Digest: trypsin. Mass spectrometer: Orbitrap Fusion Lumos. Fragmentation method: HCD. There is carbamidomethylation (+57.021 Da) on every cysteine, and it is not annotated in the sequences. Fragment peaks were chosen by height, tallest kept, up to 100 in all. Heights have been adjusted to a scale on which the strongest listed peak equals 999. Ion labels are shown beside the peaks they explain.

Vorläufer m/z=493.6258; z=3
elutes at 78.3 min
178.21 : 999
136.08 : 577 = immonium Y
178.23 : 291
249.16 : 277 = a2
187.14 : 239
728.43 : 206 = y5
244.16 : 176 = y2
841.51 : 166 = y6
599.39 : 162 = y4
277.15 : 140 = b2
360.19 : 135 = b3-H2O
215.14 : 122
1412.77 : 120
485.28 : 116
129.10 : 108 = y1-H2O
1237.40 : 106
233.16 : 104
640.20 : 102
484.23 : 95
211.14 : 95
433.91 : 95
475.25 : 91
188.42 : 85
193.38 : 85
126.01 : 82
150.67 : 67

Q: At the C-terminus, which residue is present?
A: K = lysine.

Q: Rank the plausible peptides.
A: YITLFIEK[GG]LPK [0.99]

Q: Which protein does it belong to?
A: STAM-binding protein (STAMBP, O95630), residues 66 to 76.

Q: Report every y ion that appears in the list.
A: y2, y4, y5 and y6.

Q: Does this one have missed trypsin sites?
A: None.